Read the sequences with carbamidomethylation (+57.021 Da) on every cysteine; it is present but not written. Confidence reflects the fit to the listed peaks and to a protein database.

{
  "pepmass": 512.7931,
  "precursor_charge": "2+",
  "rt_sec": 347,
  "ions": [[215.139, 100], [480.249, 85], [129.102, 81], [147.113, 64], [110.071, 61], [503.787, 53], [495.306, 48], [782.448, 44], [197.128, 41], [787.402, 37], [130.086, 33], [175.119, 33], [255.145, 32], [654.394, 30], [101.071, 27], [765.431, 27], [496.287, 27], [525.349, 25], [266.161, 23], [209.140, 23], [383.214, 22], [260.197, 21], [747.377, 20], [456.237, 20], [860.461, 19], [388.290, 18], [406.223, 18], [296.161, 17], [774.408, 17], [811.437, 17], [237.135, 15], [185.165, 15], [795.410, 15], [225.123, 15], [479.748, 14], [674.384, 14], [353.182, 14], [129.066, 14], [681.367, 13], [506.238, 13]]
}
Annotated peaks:
147.113	y1
260.197	y2
388.290	y3
525.349	y4
654.394	y5
782.448	y6
129.102	y1-H2O
130.086	y1-NH3
765.431	y6-NH3
383.214	y6-NH3++
225.123	b2-H2O
353.182	b3-H2O
747.377	b6-H2O
860.461	b7-H2O
215.139	a2
503.787	parent-H2O++
266.161	internal HK
101.071	Imm-Q
110.071	Imm-H
Top candidate: EIQEHKIK
Assignment confidence: 0.99
Also possible: nothing close
Mass error: +0.3 ppm | Intensity explained: 57% | Cleavages seen: 6 of 7 | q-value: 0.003 | Protein: Septin-7 (SEPTIN7, Q16181) | Protein positions: 214-221 | Species: Homo sapiens | Observed mass: 1023.572 Da | Order taken from the database: E1-I2

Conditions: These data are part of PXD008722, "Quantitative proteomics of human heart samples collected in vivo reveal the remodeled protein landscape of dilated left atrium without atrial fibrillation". The sample material stems from Homo sapiens. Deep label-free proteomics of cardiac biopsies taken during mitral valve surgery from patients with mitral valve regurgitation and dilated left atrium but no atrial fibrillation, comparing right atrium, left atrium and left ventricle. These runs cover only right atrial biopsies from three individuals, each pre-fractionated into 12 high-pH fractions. Experimental condition: material: right atrium biopsy; clinical group: mitral valve regurgitation; fraction: 10. The digest was prepared with trypsin. For these measurements the instrument was Q Exactive and fragmentation was done by HCD.